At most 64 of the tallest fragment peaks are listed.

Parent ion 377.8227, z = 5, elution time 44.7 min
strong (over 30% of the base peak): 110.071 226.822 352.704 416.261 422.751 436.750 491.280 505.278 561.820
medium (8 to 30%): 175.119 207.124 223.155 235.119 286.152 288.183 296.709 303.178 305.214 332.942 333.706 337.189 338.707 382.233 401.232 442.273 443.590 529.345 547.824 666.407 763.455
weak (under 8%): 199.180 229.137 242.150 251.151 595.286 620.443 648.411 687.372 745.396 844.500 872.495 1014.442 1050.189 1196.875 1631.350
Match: (tmtpro)-RNEPAHLPHILQR (high)
Theoretical neutral mass: 1884.0767 Da
Precursor mass error: +0.2 ppm
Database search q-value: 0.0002
Residues whose order the peaks leave open: R1-N2
Fragment assignments: 110.071 imm(H) | 175.119 y1 | 207.124 int. PH-CO | 223.155 int. HL-CO | 235.119 int. PH | 242.150 int. LQ | 251.151 int. HL | 286.152 y2-NH3 | 288.183 b2²⁺ | 303.178 y2 | 305.214 whole tag | 333.706 y5²⁺ | 337.189 b6³⁺ | 352.704 b3²⁺ | 382.233 y6²⁺ | 401.232 b4²⁺ | 416.261 y3 | 436.750 b5²⁺ | 505.278 b6²⁺ | 529.345 y4 | 561.820 b7²⁺ | 666.407 y5 | 687.372 b3-NH3 | 763.455 y6 | 844.500 a5 | 872.495 b5

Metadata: Digest: trypsin. Acquisition instrument: Orbitrap Fusion Lumos.